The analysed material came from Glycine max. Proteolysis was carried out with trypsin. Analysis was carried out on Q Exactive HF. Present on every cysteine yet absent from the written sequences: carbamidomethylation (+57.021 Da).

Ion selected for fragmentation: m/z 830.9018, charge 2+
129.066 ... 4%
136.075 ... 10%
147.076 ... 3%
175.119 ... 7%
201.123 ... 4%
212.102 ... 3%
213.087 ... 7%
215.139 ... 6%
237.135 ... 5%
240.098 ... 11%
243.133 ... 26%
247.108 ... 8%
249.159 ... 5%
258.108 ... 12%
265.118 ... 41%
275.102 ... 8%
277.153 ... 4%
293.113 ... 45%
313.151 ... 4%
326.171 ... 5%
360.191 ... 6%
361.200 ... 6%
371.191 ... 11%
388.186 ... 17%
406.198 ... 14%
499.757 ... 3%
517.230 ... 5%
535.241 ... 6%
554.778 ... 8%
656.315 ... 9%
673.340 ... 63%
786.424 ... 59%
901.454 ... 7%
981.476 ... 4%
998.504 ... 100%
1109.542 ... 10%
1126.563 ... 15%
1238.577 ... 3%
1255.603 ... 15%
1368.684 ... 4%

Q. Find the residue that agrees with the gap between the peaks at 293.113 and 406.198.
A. For a gap of 113.085, the match is leucine or isoleucine (L/I), with residue mass 113.084.

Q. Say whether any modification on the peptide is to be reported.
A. No modification to report.

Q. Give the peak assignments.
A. 136.075 imm. Y, 175.119 y1, 212.102 int PN, 213.087 int PD, 215.139 int LE-CO, 240.098 int EQ-H2O, 243.133 int LE, 249.159 int YL-CO, 258.108 int EQ, 265.118 a2, 275.102 b2-H2O, 277.153 int YL, 293.113 b2, 313.151 int PNT, 326.171 int PDI, 361.200 y2, 371.191 int LEQ, 388.186 b3-H2O, 406.198 b3, 499.757 y8++, 517.230 b4-H2O, 535.241 b4, 554.778 y9-H2O++, 656.315 y5-NH3, 673.340 y5, 786.424 y6, 901.454 y7, 981.476 y8-NH3, 998.504 y8, 1109.542 y9-NH3, 1126.563 y9, 1238.577 y10-NH3, 1255.603 y10, 1368.684 y11

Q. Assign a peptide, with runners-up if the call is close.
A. EYLEQPDIPNTWR
Probability: 0.99

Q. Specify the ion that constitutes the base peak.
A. You are looking at y8 at m/z 998.504, which corresponds to the last 8 residues (PDIPNTWR), charge 1+.